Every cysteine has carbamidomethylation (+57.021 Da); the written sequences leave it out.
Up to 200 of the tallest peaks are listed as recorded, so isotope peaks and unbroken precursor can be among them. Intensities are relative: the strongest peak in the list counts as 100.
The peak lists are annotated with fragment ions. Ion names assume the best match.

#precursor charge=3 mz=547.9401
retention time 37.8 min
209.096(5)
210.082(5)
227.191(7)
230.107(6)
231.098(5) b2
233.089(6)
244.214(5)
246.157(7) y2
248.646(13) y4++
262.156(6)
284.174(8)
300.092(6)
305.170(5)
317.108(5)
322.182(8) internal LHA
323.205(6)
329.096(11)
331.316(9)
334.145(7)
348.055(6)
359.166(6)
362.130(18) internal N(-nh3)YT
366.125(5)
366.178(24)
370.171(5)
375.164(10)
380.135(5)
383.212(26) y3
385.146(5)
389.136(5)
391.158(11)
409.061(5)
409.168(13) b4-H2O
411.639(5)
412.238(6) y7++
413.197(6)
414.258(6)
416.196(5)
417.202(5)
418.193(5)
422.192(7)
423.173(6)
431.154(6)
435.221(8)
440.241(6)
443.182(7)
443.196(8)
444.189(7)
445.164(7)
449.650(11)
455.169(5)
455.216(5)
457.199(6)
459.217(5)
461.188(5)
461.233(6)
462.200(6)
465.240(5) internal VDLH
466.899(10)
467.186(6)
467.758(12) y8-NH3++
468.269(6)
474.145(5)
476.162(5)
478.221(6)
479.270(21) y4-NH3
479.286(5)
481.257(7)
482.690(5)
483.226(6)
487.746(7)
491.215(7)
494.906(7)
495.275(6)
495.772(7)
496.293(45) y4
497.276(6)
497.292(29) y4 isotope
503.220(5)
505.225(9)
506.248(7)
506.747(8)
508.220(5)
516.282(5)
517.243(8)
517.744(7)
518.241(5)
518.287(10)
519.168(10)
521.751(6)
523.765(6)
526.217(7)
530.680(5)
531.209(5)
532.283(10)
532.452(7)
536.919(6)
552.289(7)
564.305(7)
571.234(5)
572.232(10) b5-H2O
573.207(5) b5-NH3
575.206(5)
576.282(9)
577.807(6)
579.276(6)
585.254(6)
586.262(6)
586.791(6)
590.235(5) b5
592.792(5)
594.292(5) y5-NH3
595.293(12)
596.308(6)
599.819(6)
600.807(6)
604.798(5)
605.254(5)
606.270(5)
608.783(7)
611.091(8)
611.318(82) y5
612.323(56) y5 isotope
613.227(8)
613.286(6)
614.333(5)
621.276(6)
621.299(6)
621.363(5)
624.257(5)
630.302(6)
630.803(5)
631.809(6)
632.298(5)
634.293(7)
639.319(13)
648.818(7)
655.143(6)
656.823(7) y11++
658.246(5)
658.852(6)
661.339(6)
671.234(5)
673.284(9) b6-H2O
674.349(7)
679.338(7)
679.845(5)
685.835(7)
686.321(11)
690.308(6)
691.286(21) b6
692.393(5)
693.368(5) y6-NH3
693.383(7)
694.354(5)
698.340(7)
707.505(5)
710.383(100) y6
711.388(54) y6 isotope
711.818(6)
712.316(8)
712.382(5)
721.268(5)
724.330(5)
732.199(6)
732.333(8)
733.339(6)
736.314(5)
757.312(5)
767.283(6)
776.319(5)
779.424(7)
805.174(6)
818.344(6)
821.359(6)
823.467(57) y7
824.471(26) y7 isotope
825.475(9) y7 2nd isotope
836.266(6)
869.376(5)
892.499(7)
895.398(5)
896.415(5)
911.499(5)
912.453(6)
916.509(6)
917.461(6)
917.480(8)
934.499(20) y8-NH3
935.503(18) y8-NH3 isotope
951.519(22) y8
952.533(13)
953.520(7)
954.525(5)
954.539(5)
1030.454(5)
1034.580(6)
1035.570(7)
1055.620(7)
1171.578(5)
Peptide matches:
#1 TEVN(-nh3)YTQLVDLHAR (confidence 0.70)

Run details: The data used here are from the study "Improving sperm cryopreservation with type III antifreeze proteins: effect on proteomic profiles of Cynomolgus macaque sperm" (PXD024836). Conditions of this sample: organism: Macaca fascicularis; material: sperm. Enzyme used for proteolysis: trypsin. Measurements were performed with timsTOF Pro as the instrument.